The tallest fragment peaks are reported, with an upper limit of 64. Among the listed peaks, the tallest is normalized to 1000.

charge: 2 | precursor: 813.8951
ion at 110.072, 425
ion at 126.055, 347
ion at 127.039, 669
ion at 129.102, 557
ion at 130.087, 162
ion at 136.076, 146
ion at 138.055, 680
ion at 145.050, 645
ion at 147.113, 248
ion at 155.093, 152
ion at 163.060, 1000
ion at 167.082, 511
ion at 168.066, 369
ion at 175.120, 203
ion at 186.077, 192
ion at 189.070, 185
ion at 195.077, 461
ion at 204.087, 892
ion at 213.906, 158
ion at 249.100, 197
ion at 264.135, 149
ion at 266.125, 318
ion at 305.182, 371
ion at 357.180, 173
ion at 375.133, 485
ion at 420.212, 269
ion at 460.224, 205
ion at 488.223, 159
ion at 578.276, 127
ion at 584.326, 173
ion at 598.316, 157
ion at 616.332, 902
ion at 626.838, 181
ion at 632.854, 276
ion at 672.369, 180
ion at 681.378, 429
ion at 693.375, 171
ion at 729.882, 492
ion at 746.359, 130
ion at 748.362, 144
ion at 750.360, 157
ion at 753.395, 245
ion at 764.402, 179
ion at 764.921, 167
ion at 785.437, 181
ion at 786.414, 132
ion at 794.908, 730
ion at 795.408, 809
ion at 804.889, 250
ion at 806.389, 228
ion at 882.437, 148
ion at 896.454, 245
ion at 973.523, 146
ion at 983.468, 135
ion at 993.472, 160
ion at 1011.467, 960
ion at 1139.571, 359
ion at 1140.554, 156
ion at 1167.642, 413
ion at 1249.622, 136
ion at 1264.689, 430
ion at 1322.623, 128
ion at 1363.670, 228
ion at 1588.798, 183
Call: MGADLKEEHPVDSAK
Estimated confidence: 0.99
Other contenders: -
Molecular formula: C68H111N19O25S | Error: +2.3 ppm | Backbone bonds with an ion: 10 of 14 | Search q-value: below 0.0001 | Protein: FAD-binding domain-containing protein (DPMN_015641, A0A9D4NE13) | Residues: 166-180
Fragment annotation: 110.072 Imm-H; 129.102 y_1-18; 130.087 y_1-17; 147.113 y_1; 189.070 b_2; 305.182 y_3; 357.180 int(GADL); 375.133 b_4; 420.212 y_4; 460.224 a_5; 488.223 b_5; 598.316 y_6-18; 616.332 y_6; 626.838 y_11(2+); 748.362 y_14(2+); 753.395 y_7; 804.889 precursor-18(2+); 882.437 y_8; 983.468 a_9; 993.472 y_9-18; 1011.467 b_9; 1139.571 y_10; 1322.623 b_12

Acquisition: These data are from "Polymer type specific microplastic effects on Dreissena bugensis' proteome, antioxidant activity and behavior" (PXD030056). Material from Dreissena rostriformis bugensis was analysed. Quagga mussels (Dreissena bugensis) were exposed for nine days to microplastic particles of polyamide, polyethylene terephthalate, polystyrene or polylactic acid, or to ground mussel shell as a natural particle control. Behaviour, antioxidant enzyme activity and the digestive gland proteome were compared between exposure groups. Sample conditions: material: digestive gland. enzyme=trypsin. The measurements were made on Q Exactive HF-X.